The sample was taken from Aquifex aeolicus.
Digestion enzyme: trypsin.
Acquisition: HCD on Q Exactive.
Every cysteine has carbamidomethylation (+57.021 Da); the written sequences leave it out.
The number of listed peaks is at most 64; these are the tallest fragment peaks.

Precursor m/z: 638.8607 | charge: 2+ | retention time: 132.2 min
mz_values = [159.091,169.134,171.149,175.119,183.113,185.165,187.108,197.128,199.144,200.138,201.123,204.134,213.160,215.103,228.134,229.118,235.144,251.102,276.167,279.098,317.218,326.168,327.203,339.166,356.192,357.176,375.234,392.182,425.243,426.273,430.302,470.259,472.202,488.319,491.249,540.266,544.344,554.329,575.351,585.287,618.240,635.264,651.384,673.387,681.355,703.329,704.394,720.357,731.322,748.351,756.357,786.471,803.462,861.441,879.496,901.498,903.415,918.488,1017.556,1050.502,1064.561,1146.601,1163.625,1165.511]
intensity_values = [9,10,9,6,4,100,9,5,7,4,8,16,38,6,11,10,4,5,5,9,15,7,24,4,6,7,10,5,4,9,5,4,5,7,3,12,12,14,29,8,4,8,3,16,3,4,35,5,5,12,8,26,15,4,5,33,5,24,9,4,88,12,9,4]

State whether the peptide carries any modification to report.
None to report.

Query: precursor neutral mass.
The value is 1275.707 Da, the product of (m/z − 1.00728) and 2.

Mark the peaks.
204.13,y2+
317.22,y3+
430.30,y4+
544.34,y5+
673.39,y6+
786.47,y7+
901.50,y8+
1064.56,y9+
1163.63,y10+
213.16,b2+
491.25,b4+
187.11,y2-NH3+
1146.60,y10-NH3+
185.17,a2+
200.14,int(NI-CO)
201.12,int(DL-CO)
228.13,int(NI)
229.12,int(DL)
251.10,int(YD-CO)
279.10,int(YD)
339.17,int(LEN-H2O)
357.18,int(LEN)
392.18,int(YDL)
470.26,int(LENI)
472.20,int(DLEN)

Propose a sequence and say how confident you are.
1. LVYDLENILGK (0.99)